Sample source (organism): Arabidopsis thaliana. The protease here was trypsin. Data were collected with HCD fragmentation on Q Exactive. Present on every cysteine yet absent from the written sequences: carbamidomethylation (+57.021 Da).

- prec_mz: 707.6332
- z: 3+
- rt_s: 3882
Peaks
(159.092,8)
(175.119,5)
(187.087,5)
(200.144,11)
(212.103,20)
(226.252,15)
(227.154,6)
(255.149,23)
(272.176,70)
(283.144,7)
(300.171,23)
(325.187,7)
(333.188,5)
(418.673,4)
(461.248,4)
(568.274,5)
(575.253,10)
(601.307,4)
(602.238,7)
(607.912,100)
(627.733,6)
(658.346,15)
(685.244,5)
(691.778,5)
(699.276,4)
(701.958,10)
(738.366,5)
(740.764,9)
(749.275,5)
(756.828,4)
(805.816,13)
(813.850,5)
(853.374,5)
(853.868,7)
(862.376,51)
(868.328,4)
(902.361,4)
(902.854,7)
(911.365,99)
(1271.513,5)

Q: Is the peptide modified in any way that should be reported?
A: Yes, the peptide has phosphorylation on S12.

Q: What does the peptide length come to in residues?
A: 17 residues long.

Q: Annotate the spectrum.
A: 175.119 = y_1 +R, 333.188 = y_3 +SA, 461.248 = y_4 +Q, 699.276 = y_6 +S[+79.9663]A, 418.673 = y_7(2+) +H, 627.733 = y_10(2+) +CEE, 685.244 = y_11(2+) +D, 749.275 = y_12(2+) +Q, 805.816 = y_13(2+) +I, 911.365 = y_15(2+) +PN, 607.912 = y_15(3+), 300.171 = b_2 +WL, 601.307 = y_6-H3PO4, 738.366 = y_7-H3PO4, 1271.513 = y_11-H3PO4, 740.764 = y_12-NH3(2+), 756.828 = y_13-H3PO4(2+), 813.850 = y_14-H3PO4(2+), 862.376 = y_15-H3PO4(2+), 902.361 = y_15-H2O(2+), 902.854 = y_15-NH3(2+), 272.176 = a_2, 701.958 = precursor-NH3(3+), 212.103 = int. PN, 325.187 = int. LPN, 568.274 = int. PNIQD, 159.092 = imm. W

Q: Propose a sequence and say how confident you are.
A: {"WLPNIQDCEEHS[+79.9663]AQSAR": "99%"}